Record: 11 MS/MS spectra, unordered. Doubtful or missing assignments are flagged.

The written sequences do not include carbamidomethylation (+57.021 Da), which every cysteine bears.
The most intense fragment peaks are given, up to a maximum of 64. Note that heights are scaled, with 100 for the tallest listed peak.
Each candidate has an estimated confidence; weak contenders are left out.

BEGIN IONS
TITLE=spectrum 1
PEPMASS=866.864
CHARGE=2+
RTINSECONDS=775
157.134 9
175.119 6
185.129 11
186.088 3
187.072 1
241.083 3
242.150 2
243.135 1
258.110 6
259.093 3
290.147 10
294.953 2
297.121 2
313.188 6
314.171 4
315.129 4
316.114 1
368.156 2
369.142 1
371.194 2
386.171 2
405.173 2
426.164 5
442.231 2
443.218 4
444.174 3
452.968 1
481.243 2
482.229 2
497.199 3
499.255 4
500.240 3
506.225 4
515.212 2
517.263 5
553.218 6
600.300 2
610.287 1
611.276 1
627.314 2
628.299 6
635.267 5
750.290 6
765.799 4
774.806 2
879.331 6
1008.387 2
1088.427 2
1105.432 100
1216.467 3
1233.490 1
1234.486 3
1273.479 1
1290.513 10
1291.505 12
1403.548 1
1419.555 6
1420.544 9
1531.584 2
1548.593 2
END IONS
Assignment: ALQEGQ(deam)PEEDETDDR
Assignment confidence: medium
Other candidates: ALQ(deam)EGQPEEDETDDR, very low
Too few site-determining ions to place the modification firmly.
Taxon: Homo sapiens
Observed mass: 1731.713 Da
Fragment ions (top candidate):
1105.432 y9
1291.505 y11
185.129 b2
290.147 y2
157.134 a2
1420.544 y12
628.299 b6
750.290 y6
258.110 internal QE
879.331 y7
553.218 y9^2
313.188 b3
175.119 y1
635.267 y5
315.129 internal QEG
499.255 b5
506.225 y4
765.799 y13-18^2
259.093 internal EE
241.083 internal EE-18
444.174 internal QEGQ(deam)
1234.486 y10
1216.467 y10-18
442.231 b4
481.243 b5-18
600.300 a6
1548.593 y13
297.121 internal QEG-18
482.229 b5-17
1531.584 y13-17
774.806 y13^2
242.150 internal LQ
371.194 internal LQE
405.173 y3
1008.387 y8
187.072 internal EG
1273.479 y11-18
316.114 internal EGQ(deam)
610.287 b6-18
611.276 b6-17

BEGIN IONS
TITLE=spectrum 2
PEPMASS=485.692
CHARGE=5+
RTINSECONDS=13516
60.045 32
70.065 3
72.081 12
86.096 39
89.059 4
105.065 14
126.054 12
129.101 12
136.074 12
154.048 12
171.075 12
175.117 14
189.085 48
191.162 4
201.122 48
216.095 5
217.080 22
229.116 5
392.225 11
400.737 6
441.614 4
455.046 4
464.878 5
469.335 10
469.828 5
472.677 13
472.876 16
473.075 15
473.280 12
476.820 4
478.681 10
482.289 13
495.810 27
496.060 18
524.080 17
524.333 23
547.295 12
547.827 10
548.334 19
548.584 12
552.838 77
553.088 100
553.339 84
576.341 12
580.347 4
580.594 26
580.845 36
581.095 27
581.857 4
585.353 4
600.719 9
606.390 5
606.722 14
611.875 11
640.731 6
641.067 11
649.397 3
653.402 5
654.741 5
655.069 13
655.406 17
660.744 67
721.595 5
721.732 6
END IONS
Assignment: SQ(deam)DIYLRLLVKLYRFLARR
Assignment confidence: fairly high
Other candidates: SQDIYLRLLVKLYRFLARR as its M+1 isotope, very low
Deamidation and a 13C precursor both add about 1 Da.
Bonds covered: 6 of 18
Taxon: Homo sapiens
Observed mass: 2423.424 Da
Order taken from the database: S1-Q2, D3-I4, L6-V10, L12-R18
Fragment ions (top candidate):
660.744 y15^3
189.085 a2
86.096 L/I immonium
60.045 a1
217.080 b2
175.117 y1
136.074 Y immonium
72.081 V immonium
611.875 y9^2
547.827 y8^2
606.390 y14^3

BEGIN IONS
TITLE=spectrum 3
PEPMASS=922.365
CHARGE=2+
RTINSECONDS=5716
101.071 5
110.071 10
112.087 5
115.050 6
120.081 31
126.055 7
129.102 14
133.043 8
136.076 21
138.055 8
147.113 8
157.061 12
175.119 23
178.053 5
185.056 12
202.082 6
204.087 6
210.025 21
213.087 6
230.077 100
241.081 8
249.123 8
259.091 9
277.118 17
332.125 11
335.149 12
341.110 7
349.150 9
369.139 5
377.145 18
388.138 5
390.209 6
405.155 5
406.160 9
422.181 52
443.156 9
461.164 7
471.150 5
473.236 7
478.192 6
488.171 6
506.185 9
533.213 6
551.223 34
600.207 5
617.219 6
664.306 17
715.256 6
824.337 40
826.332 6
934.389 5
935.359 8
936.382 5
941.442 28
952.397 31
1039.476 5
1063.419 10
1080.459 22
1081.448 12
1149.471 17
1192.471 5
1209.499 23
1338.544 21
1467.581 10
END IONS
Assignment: N(deam)NFEEEQQCLESCR
Assignment confidence: medium
Other candidates: NN(deam)FEEEQQCLESCR, very low
Too few site-determining ions to place the modification firmly.
Taxon: Homo sapiens
Observed mass: 1842.715 Da
Fragment ions (top candidate):
230.077 b2
422.181 y3
824.337 y6
551.223 y4
120.081 F immonium
952.397 y7
175.119 y1
1209.499 y9
1080.459 y8
1338.544 y10
377.145 b3
664.306 y5
277.118 internal FE
335.149 y2
1063.419 y8-17
1467.581 y11
349.150 a3
406.160 internal FEE
506.185 b4
259.091 internal EE
133.043 C(cam) immonium
241.081 internal EE-18
249.123 internal FE-28
202.082 a2
533.213 y4-18
617.219 b5-18
478.192 a4
934.389 y7-18
101.071 Q immonium
1192.471 y9-17
405.155 y3-17
112.087 R-17 immonium

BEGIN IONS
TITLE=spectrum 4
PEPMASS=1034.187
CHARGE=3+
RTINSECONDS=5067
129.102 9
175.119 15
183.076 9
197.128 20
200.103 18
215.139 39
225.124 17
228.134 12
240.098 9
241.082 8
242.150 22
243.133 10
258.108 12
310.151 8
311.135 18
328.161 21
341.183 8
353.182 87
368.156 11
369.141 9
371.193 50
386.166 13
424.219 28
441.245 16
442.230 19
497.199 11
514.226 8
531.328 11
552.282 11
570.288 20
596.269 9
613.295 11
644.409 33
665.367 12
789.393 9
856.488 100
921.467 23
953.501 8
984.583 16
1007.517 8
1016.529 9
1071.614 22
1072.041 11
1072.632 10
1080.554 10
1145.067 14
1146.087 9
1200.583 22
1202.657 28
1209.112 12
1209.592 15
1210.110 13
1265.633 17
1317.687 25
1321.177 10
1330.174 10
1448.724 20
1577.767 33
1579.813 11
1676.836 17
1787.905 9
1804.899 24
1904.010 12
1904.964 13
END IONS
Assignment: ELQAQLQEQQVQVEMDMSKPDLTAALR as its M+1 isotope
Assignment confidence: fairly high
Bonds covered: 18 of 26
Taxon: Homo sapiens
Observed mass: 3099.539 Da (M+1 peak)
Order taken from the database: E1-L2, L6-Q7, Q9-V11, P20-D21, T23-L26
Fragment ions:
856.488 y8
353.182 b3-18
371.193 b3
215.139 a2
644.409 y6
1577.767 y14
424.219 b4-18
1202.657 y11
1317.687 y12
1804.899 y16
1071.614 y10
1200.583 y21-17^2
242.150 internal LQ
328.161 internal QAQ
1448.724 y13
570.288 b5
442.230 b4
200.103 internal QA
225.124 b2-18
1676.836 y15
1265.633 y22^2
984.583 y9
441.245 internal LQAQ
175.119 y1
1145.067 y20^2
386.166 internal QEQ
258.108 internal QE
228.134 internal QV
665.367 b6-18
531.328 y5
552.282 b5-18
368.156 internal QEQ-18
1072.041 y19-17^2
1080.554 y19^2
243.133 b2
240.098 internal QE-18
789.393 y14^2
514.226 internal QEQQ
1007.517 y18-18^2
341.183 internal KPD

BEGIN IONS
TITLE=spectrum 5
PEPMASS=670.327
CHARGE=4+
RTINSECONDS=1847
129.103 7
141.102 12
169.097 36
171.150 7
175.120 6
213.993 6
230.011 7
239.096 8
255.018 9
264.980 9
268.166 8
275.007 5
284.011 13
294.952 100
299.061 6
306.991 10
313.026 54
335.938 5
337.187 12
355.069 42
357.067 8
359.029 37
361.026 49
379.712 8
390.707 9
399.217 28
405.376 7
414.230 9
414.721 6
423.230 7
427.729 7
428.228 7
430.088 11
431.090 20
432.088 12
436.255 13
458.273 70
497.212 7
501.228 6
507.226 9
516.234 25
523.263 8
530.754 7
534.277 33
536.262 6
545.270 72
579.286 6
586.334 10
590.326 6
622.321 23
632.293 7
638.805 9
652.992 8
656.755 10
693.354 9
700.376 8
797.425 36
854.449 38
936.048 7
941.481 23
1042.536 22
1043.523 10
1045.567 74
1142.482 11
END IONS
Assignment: PAPAVGEAEDKENQQATSGPNQPSVR as its M+1 isotope
Assignment confidence: fairly high
Bonds covered: 13 of 25
Taxon: Homo sapiens
Observed mass: 2677.279 Da (M+1 peak)
Order taken from the database: P1-A2, P3-A4, G6-E7, E9-A16, P23-V25
Fragment ions:
458.273 y4
854.449 y8
797.425 y7
169.097 b2
399.217 y7^2
622.321 b7
941.481 y9
1042.536 y10
436.255 b5
141.102 a2
337.187 b4
586.334 y5
693.354 b8
390.707 y7-17^2
700.376 y6
268.166 internal PAV
428.228 y8^2 isotope
427.729 y8^2
175.120 y1

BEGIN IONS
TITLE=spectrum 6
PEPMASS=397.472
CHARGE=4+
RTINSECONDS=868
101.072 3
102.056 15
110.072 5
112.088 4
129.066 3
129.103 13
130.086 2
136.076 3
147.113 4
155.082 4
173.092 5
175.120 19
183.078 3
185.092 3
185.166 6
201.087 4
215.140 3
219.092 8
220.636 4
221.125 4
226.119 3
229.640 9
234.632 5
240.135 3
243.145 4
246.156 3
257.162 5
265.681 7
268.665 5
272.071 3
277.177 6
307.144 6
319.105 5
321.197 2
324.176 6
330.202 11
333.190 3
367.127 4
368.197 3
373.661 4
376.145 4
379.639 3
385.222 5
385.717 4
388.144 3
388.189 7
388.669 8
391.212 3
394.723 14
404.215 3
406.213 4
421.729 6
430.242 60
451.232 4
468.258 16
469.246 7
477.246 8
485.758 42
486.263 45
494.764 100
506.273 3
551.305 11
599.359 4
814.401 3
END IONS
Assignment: KQQTLEAEEAKRR
Assignment confidence: high
Bonds covered: 9 of 12
Taxon: Homo sapiens
Observed mass: 1585.859 Da
Order taken from the database: K1-Q2, A10-R12
Fragment ions:
494.764 y8^2
430.242 y7^2
486.263 b4
485.758 y8-18^2
175.120 y1
468.258 b4-18
102.056 E immonium
394.723 y6^2
551.305 y9^2
330.202 y5^2
265.681 y4^2
469.246 b4-17
421.729 y7-17^2
234.632 b4-18^2
173.092 internal EA-28
385.222 b3
257.162 b2
201.087 internal EA
599.359 b5
385.717 y6-18^2
112.088 R-17 immonium
183.078 internal EA-18
101.072 Q immonium
215.140 internal TL
240.135 b2-17
368.197 b3-17
391.212 b7-18^2
321.197 y5-18^2

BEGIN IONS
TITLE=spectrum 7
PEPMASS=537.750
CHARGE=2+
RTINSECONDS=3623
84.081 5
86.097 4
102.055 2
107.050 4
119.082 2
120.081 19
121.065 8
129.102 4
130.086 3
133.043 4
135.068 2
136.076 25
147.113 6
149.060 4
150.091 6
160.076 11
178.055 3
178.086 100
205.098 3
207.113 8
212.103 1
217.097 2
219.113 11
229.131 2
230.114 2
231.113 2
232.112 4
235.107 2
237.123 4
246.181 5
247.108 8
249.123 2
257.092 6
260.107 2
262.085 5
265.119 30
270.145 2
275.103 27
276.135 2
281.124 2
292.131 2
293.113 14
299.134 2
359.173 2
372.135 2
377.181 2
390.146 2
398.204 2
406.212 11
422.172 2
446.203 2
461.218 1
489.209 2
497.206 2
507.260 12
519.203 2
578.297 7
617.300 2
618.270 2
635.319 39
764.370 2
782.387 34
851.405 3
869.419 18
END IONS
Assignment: (ac)-YSFGATCVK
Assignment confidence: high
Bonds covered: 8 of 8
Taxon: Homo sapiens
Observed mass: 1073.485 Da
Order taken from the database: none
Fragment ions:
178.086 a1
635.319 y6
782.387 y7
265.119 a2
275.103 b2-18
136.076 Y immonium
120.081 F immonium
869.419 y8
293.113 b2
507.260 y4
406.212 y3
207.113 internal SF-28
578.297 y5
147.113 y1
246.181 y2
84.081 K-17 immonium
262.085 internal TC
129.102 y1-18
133.043 C(cam) immonium
232.112 internal CV-28
130.086 y1-17
205.098 internal FG
851.405 y8-18
390.146 internal GATC
230.114 internal GAT
497.206 b4
235.107 internal SF
377.181 internal FGAT
422.172 b3-18
260.107 internal CV
217.097 internal SF-18
292.131 internal SFG
276.135 internal FGA
764.370 y7-18
212.103 internal GAT-18

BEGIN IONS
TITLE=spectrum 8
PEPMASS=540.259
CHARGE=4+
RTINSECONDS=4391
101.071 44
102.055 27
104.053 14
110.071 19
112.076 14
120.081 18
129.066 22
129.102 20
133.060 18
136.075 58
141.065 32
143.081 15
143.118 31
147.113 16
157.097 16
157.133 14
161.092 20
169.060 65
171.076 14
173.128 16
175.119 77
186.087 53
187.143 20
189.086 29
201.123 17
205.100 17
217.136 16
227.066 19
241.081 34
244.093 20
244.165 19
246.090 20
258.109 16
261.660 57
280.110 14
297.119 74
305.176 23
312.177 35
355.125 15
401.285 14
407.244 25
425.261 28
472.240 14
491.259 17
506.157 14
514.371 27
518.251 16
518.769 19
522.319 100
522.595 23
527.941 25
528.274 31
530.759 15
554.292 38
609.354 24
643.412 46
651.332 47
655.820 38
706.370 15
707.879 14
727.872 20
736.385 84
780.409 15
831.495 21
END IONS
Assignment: EGQEDQGLTKDFSNSPLHR
Assignment confidence: fairly high
Bonds covered: 8 of 18
Taxon: Homo sapiens
Observed mass: 2157.007 Da
Order taken from the database: E1-Q6, T9-N14
Fragment ions:
522.319 y4
736.385 y13^2
175.119 y1
297.119 b3-18
169.060 b2-18
261.660 y4^2
186.087 internal GQ
651.332 y11^2
101.071 Q immonium
312.177 y2
425.261 y3
102.055 a1
305.176 y5^2
244.093 internal DQ
727.872 y13-17^2
110.071 H immonium
120.081 F immonium
491.259 y13^3
258.109 internal QE
707.879 y12^2

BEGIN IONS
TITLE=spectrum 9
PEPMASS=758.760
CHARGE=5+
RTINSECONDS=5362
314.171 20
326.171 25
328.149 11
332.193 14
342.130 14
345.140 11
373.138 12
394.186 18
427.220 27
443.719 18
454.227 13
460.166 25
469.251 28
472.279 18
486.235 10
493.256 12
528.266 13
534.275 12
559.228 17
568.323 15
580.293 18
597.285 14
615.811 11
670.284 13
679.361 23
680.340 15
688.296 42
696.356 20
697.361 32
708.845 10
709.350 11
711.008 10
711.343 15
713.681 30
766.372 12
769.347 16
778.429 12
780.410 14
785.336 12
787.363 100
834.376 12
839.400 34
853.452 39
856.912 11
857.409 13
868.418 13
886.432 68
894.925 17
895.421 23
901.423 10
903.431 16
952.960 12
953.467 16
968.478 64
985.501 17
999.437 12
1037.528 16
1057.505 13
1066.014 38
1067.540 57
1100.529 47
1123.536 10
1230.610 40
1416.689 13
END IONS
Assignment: TPEVTCVVVDVSQEDPEVQFNWYVDGVEVHNAK as its M+1 isotope
Assignment confidence: fairly high
Bonds covered: 22 of 32
Taxon: Homo sapiens
Observed mass: 3788.764 Da (M+1 peak)
Order taken from the database: T1-E3, V11-E14, P16-E17, F20-N21, G26-V27, N31-K33
Fragment ions:
787.363 b7
886.432 b8
968.478 y9
1067.540 y10
1100.529 b10
688.296 b6
1230.610 y11
853.452 y8
1066.014 y18^2
839.400 y14^2
697.361 y6
469.251 y4
427.220 b4
326.171 internal PEV
460.166 internal SQED
895.421 y15-17^2 isotope
314.171 internal VVD
894.925 y15-17^2
985.501 b9
769.347 b7-18
903.431 y15^2
953.467 y16^2 isotope
568.323 y5
711.343 y18^3 isotope
680.340 y6-17
332.193 y3
342.130 internal EDP
1057.505 y18-17^2
528.266 b5
1416.689 y12
670.284 b6-18
454.227 internal PEVQ
868.418 b8-18
952.960 y16^2
534.275 y10^2
615.811 y11^2
709.350 y12^2 isotope
345.140 internal SQE
328.149 b3
711.008 y18^3
1123.536 y19^2
708.845 y12^2

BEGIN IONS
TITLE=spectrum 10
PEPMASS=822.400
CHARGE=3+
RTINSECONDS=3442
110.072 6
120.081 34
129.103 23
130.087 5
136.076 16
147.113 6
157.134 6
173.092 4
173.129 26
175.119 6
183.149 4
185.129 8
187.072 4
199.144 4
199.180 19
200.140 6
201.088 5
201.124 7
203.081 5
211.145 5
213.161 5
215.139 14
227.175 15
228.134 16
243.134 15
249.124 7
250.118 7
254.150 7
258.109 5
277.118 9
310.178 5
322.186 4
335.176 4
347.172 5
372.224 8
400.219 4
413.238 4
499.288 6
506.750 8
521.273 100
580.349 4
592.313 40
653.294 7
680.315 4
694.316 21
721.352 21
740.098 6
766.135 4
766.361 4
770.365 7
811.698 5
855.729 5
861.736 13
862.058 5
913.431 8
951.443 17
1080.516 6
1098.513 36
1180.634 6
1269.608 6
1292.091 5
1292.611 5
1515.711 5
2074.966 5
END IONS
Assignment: (carb)-LEWPLTEVAEGVFETEAPGGYK
Assignment confidence: fairly high
Bonds covered: 7 of 21
Taxon: Homo sapiens
Observed mass: 2464.178 Da
Order taken from the database: L1-V12, E14-T15, P18-G20
Fragment ions:
521.273 y5
592.313 y6
1098.513 y10
120.081 F immonium
129.103 a1
721.352 y7
951.443 y9
136.076 Y immonium
215.139 internal LT
277.118 internal FE
249.124 internal FE-28
147.113 y1
201.088 internal AE
310.178 y2
130.087 y1-17
258.109 internal AEG
211.145 internal PL
183.149 internal PL-28
173.092 internal AE-28
187.072 internal EG

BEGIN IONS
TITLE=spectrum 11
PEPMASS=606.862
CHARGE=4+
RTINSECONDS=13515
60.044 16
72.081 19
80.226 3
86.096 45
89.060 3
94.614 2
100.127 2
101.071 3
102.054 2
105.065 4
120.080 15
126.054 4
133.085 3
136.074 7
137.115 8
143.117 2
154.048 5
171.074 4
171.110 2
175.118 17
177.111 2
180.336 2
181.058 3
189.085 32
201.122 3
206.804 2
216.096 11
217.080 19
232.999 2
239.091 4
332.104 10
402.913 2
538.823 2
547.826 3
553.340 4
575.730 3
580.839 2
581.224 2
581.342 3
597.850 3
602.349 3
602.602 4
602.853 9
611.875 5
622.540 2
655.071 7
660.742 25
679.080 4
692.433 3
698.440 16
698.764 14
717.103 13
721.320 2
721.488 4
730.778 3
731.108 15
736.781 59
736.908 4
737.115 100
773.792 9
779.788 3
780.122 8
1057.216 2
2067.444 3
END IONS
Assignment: SQ(deam)DIYLRLLVKLYRFLARR
Assignment confidence: fairly high
Bonds covered: 7 of 18
Taxon: Homo sapiens
Observed mass: 2423.419 Da
Order taken from the database: Y5-V10, L12-R18
Fragment ions:
737.115 y17^3 isotope
736.781 y17^3
86.096 L/I immonium
189.085 a2
660.742 y15^3
72.081 V immonium
217.080 b2
175.118 y1
60.044 a1
698.440 y16^3
120.080 F immonium
332.104 b3
602.853 precursor-17^4 isotope
136.074 Y immonium
611.875 y9^2
602.602 precursor-17^4
602.349 precursor-18^4
779.788 y18^3
547.826 y8^2

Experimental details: The biological source of the sample is Homo sapiens. Digestion: trypsin. The peptide ions were fragmented by HCD.